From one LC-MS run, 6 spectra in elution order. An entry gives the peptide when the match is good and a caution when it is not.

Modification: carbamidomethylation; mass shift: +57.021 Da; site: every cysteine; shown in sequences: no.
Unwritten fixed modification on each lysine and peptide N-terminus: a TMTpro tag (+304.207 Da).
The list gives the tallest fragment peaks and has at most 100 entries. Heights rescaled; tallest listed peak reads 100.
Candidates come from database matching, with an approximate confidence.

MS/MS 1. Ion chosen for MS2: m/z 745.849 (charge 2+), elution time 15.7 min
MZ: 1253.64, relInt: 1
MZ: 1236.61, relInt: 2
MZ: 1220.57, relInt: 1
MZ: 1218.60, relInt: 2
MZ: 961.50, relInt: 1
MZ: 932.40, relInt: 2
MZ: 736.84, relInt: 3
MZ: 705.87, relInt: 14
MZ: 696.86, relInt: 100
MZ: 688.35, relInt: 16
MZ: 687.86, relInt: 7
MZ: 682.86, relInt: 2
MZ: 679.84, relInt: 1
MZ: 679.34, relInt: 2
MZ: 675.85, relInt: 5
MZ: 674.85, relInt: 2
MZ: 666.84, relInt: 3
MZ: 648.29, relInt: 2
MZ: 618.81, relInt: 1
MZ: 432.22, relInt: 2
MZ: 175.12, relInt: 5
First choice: RTNS[Phospho]SEQER - 60%; else RT[Phospho]NSSEQER - 35%
The peaks do not settle the modification site.
Source protein: WD repeat-containing protein 37 (WDR37, Q9Y2I8)
Observed mass: 1489.683 Da
Interpreted peaks for the first candidate:
- y1, 175.12
- y3, 432.22
- y5, 648.29
- precursor-H3PO4++, 696.86
- precursor-H2O++, 736.84
- y8-H3PO4, 932.40
- b6-H3PO4, 961.50
- b8-H3PO4, 1218.60

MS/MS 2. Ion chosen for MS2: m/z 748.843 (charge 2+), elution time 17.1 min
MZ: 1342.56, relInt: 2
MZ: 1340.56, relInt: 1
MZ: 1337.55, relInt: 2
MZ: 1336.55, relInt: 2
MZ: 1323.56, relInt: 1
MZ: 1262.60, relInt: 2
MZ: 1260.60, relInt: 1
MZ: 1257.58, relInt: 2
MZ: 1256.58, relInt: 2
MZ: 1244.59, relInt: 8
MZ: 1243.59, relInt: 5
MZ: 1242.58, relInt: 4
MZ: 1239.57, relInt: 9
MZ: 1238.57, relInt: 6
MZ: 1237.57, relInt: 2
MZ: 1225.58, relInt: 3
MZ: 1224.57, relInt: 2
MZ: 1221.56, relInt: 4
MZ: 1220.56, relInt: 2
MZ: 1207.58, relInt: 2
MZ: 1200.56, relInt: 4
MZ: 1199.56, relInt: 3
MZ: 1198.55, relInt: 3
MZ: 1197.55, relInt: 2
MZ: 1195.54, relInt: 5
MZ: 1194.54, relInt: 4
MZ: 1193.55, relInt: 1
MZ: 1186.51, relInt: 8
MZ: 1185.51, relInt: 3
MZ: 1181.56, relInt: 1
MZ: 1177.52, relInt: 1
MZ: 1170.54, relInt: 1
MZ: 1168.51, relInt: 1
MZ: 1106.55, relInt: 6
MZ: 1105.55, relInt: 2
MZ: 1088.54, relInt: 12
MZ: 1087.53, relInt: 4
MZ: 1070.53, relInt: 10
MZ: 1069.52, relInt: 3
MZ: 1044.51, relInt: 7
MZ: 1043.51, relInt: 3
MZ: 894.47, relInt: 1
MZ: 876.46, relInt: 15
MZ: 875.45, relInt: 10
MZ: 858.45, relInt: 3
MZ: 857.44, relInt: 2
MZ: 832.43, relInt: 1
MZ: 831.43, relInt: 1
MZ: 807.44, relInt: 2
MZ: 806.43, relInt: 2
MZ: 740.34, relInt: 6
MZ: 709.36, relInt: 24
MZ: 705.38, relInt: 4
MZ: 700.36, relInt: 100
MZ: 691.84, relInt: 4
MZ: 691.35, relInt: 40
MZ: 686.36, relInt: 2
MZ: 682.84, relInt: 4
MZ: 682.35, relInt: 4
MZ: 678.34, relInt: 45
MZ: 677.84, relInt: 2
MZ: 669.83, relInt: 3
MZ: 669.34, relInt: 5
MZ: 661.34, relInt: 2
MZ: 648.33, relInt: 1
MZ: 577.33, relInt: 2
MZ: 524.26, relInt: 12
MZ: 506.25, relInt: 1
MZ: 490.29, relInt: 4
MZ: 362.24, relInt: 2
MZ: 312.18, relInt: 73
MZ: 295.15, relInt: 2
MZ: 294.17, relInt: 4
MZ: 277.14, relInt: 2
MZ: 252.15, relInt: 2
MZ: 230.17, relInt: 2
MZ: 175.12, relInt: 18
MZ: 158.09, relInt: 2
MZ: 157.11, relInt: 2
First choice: GQSQTS[Phospho]PDHR - 99%
Matched intensity: 26%
Backbone bonds with an ion: 8 of 9
Source protein: Serine/arginine repetitive matrix protein 2 (SRRM2, Q9UQ35)
Observed mass: 1495.671 Da
Residues the ladder does not order: P7-D8
Interpreted peaks:
- y1-H2O, 157.11
- y1-NH3, 158.09
- y1, 175.12
- y2-H2O, 294.17
- y2-NH3, 295.15
- y2, 312.18
- b1, 362.24
- b2, 490.29
- y4-H2O, 506.25
- y4, 524.26
- b3, 577.33
- b4, 705.38
- b5, 806.43
- b6-H3PO4, 875.45
- b8-H3PO4, 1087.53
- b8, 1185.51

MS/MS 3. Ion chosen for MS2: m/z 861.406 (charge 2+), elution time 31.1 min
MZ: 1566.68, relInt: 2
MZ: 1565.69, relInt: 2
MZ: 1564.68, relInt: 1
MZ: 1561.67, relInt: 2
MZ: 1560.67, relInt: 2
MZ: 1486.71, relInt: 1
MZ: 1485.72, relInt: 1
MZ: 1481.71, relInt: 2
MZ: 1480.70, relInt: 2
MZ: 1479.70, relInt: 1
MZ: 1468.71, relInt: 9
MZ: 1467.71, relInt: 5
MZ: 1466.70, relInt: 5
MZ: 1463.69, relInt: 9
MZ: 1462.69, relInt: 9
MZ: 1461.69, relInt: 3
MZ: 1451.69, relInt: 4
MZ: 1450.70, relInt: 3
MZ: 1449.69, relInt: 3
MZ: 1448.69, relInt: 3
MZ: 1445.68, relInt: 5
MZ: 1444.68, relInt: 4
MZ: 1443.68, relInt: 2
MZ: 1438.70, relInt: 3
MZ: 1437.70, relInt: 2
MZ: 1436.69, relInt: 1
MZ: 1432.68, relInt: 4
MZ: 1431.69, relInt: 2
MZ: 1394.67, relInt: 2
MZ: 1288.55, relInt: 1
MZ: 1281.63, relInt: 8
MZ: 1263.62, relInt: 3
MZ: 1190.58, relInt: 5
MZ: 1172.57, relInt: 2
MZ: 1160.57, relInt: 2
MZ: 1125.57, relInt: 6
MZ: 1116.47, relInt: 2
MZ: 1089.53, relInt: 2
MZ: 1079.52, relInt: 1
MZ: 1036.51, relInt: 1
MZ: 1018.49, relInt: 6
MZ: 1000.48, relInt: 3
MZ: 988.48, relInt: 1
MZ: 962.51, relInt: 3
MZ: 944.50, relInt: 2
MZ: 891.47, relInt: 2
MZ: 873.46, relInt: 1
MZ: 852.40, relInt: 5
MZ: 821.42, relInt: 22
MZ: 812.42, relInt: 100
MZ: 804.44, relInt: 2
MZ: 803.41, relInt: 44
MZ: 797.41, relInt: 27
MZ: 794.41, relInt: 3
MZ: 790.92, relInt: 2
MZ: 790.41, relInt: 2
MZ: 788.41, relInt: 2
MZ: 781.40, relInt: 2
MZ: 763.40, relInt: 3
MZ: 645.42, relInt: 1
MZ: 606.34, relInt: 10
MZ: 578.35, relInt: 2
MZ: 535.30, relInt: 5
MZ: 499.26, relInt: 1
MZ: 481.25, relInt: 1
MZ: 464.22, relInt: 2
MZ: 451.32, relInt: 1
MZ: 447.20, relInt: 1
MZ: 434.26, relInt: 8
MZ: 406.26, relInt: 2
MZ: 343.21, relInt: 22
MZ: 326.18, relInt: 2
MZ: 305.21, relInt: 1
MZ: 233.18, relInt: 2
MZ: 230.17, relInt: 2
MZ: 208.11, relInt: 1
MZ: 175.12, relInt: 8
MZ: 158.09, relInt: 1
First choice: ETAPTSAYSS[Phospho]PAR - 90%; else ETAPTSAYS[Phospho]SPAR - 10%
The peaks do not settle the modification site.
Matched intensity: 48%
Backbone bonds with an ion: 9 of 12
Source protein: Heat shock 70 kDa protein 12A (HSPA12A, O43301)
Observed mass: 1720.797 Da
Residues the ladder does not order: P4-T5, S9-S10, P11-A12
Interpreted peaks for the first candidate:
- y1-NH3, 158.09
- y1, 175.12
- intact tag, 305.21
- y3-NH3, 326.18
- y3, 343.21
- a1, 406.26
- b1, 434.26
- y5-H3PO4, 499.26
- b2, 535.30
- a3, 578.35
- b3, 606.34
- b5, 804.44
- precursor-H3PO4++, 812.42
- precursor-H2O++, 852.40
- b6-H2O, 873.46
- b6, 891.47
- b7-H2O, 944.50
- b7, 962.51
- y10-H3PO4, 1018.49
- y11-H3PO4, 1089.53
- y10, 1116.47
- b8, 1125.57
- y12-H3PO4, 1190.58
- b10-H3PO4, 1281.63
- y12, 1288.55

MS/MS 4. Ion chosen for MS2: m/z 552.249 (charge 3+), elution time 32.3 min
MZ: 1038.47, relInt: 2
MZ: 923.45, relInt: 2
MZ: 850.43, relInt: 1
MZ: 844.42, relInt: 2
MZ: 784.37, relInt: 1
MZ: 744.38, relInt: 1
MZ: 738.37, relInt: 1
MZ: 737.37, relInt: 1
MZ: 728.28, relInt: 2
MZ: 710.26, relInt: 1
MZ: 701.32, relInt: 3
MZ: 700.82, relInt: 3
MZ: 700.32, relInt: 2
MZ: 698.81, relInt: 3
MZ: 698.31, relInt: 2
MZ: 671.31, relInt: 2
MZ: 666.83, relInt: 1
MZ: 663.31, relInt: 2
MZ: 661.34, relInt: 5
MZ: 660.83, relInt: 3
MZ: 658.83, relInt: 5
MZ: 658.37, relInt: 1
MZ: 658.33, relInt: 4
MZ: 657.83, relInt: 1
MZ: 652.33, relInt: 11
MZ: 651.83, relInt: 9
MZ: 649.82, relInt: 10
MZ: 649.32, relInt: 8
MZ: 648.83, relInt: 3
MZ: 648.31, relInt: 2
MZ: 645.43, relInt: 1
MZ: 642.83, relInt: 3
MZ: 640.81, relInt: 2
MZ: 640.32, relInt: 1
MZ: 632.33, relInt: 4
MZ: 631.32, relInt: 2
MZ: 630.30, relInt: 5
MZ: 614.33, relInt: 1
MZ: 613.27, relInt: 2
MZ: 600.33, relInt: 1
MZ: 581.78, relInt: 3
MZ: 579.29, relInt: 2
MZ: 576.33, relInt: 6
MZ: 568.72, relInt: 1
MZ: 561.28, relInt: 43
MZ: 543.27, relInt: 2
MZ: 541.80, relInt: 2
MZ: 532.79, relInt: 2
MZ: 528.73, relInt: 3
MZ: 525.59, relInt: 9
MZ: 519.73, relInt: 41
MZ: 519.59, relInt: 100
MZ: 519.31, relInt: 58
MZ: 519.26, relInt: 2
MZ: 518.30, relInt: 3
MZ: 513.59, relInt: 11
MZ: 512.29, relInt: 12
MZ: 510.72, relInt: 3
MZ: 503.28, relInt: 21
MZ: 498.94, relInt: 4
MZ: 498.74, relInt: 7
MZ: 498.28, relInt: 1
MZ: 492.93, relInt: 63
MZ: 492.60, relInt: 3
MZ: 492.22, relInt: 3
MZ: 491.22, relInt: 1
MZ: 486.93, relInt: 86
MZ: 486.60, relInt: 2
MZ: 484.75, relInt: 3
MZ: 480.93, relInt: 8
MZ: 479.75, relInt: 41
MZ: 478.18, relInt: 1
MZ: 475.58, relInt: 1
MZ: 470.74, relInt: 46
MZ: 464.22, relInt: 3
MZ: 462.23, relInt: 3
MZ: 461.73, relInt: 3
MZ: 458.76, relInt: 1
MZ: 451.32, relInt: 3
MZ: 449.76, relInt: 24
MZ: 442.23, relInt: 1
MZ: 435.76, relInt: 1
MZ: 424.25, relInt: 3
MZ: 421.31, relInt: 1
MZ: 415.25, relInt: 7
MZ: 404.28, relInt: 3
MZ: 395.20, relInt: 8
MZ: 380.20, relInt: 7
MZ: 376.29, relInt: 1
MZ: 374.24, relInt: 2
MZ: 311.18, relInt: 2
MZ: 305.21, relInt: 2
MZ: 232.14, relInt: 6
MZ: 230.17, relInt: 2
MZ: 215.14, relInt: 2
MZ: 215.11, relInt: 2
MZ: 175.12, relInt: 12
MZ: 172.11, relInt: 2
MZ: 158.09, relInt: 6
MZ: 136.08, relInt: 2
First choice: VDGPRS[Phospho]PS[Phospho]YGR - 99%
Matched intensity: 42%
Backbone bonds with an ion: 8 of 10
Source protein: Serine/arginine-rich splicing factor 1 (SRSF1, Q07955)
Observed mass: 1653.725 Da
Residues the ladder does not order: P4-R5, P7-S8
Interpreted peaks:
- imm(Y), 136.08
- y1-NH3, 158.09
- y1, 175.12
- y2-NH3, 215.11
- y2, 232.14
- intact tag, 305.21
- int(GPR), 311.18
- a1, 376.29
- y3, 395.20
- b1, 404.28
- b5++, 415.25
- b6-H3PO4++, 449.76
- y4-H3PO4, 464.22
- int(GPRS[Phospho]), 478.18
- y8-H3PO4++, 491.22
- b7-H3PO4++, 498.28
- b6++, 498.74
- b2, 519.31
- precursor-H3PO4+++, 519.59
- y9-H3PO4++, 519.73
- y5-H3PO4, 561.28
- y9++, 568.72
- b3, 576.33
- b8-H3PO4++, 581.78
- b9-H3PO4++, 663.31
- y6-H3PO4, 728.28

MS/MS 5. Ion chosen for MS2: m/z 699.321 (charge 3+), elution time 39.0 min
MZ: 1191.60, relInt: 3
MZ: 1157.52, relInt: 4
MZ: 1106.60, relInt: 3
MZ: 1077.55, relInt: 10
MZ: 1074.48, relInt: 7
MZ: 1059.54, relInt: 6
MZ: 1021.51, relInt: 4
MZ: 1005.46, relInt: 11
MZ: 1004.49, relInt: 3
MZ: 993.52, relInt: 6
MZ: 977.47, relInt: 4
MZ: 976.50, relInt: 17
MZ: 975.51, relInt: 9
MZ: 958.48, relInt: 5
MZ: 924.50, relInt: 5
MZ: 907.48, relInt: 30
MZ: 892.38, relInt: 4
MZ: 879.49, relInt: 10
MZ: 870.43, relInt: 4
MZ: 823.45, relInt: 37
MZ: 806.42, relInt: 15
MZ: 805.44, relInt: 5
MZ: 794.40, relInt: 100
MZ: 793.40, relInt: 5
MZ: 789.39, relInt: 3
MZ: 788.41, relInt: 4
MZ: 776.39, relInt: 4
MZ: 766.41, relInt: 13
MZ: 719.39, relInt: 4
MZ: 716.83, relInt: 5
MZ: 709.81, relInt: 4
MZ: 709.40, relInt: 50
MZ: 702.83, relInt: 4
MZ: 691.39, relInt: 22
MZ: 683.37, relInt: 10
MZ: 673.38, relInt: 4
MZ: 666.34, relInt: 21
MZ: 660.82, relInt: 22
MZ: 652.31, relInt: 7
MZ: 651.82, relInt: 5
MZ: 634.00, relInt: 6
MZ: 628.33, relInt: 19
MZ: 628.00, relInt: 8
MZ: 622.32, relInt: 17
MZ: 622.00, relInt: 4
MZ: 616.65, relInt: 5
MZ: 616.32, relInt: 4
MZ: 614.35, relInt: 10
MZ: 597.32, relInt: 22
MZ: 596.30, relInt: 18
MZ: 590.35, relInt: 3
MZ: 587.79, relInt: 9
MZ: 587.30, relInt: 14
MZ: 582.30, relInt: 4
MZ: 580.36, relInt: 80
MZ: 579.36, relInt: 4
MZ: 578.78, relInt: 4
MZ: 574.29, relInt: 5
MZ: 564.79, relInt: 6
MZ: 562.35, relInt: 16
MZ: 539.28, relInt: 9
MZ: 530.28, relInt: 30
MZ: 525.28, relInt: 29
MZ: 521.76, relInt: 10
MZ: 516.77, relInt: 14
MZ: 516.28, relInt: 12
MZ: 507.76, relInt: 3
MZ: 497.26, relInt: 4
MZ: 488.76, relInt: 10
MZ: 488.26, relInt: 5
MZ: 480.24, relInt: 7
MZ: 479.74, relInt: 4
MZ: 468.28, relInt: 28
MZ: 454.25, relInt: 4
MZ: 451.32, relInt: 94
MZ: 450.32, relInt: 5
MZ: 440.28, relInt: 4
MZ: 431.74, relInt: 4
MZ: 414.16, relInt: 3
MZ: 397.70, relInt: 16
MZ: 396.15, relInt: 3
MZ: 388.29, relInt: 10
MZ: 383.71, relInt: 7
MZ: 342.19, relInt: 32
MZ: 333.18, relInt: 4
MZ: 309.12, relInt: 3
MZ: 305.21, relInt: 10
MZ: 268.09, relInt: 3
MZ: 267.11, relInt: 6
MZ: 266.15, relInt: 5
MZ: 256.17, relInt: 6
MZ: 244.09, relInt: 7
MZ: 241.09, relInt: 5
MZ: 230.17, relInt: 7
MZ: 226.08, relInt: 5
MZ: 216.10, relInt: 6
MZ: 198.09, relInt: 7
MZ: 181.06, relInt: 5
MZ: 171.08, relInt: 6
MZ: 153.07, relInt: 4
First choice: YES[Phospho]QLS[Phospho]TNEEK - 98%
Matched intensity: 51%
Backbone bonds with an ion: 9 of 10
Source protein: Zinc transporter ZIP6 (SLC39A6, Q13433)
Observed mass: 2094.941 Da
Residues the ladder does not order: S3-Q4
Interpreted peaks:
- int(TN-H2O), 198.09
- int(TN), 216.10
- int(NE-H2O), 226.08
- int(NE), 244.09
- intact tag, 305.21
- a1, 440.28
- y1, 451.32
- b1, 468.28
- y6-H3PO4++, 497.26
- y2-H2O, 562.35
- y2, 580.36
- b2, 597.32
- b3-H3PO4, 666.34
- y3-H2O, 691.39
- y3, 709.40
- b4-H3PO4, 794.40
- y4-H2O, 805.44
- y4-NH3, 806.42
- y4, 823.45
- b4, 892.38
- b5-H3PO4, 907.48
- y5, 924.50
- a5, 977.47
- y6-H3PO4, 993.52
- b5, 1005.46
- b6-H3PO4, 1074.48
- y7-H3PO4, 1106.60

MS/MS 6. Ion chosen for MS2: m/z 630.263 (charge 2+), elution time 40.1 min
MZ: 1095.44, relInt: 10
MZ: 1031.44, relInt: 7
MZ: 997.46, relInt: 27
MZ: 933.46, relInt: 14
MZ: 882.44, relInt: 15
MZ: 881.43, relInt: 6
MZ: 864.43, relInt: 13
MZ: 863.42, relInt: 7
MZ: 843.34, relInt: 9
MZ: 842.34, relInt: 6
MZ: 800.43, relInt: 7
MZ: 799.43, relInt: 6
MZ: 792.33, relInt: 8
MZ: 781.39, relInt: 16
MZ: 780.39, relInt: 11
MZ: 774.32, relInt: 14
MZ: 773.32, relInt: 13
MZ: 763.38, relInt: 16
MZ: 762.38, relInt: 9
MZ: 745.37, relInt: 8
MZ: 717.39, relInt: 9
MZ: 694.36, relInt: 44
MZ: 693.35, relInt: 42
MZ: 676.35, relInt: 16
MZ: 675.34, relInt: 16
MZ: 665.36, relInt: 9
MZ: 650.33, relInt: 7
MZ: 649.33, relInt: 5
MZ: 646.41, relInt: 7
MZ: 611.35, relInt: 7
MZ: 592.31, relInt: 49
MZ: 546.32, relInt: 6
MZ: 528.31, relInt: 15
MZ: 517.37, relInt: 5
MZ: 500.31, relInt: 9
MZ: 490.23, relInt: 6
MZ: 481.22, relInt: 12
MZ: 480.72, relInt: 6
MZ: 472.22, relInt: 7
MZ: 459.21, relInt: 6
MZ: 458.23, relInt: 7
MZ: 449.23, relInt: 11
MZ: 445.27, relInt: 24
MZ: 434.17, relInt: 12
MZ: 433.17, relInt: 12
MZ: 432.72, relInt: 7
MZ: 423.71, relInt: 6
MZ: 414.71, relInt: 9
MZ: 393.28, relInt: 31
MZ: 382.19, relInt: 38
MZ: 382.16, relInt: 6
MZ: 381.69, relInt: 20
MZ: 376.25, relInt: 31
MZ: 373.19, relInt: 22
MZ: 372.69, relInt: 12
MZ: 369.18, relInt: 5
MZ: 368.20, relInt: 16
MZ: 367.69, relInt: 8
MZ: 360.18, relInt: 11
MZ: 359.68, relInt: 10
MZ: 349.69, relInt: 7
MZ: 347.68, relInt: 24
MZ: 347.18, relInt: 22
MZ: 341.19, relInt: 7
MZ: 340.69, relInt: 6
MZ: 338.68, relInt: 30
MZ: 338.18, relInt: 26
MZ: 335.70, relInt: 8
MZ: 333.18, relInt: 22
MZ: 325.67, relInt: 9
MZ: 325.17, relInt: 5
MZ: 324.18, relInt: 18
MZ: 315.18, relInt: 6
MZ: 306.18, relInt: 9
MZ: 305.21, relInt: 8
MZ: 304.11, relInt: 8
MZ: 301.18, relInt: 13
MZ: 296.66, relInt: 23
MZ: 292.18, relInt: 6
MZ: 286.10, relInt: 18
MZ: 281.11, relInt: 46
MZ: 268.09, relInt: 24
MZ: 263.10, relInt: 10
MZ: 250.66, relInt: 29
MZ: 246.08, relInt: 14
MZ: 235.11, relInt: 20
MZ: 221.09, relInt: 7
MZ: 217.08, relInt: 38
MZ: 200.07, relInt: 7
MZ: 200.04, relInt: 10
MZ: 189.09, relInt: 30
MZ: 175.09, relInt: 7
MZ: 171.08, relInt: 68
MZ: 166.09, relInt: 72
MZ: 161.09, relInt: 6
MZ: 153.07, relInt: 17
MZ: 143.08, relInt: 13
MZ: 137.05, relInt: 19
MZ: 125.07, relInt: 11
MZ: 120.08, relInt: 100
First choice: AS[Phospho]M[Oxidation]TSTDF - 99%
Matched intensity: 27%
Backbone bonds with an ion: 4 of 7
Source protein: Palmitoyl thioesterase CPT1C (CPT1C, Q8TCG5)
Observed mass: 1258.511 Da
Residues the ladder does not order: S2-S5
Interpreted peaks:
- imm(F), 120.08
- y1, 166.09
- y2-H2O, 263.10
- y2, 281.11
- int(STD-H2O), 286.10
- int(STD), 304.11
- intact tag, 305.21
- b1, 376.25
- y3, 382.16
- b2-H3PO4, 445.27
- b3-H3PO4, 592.31
- b4-H3PO4, 693.35
- b4-H2O, 773.32
- b5-H3PO4, 780.39
- b6-H3PO4, 881.43

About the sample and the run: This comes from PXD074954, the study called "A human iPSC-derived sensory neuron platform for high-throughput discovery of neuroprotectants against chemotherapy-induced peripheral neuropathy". Taxon: Homo sapiens. Protease used: trypsin. Recorded with HCD fragmentation (instrument: Orbitrap Ascend).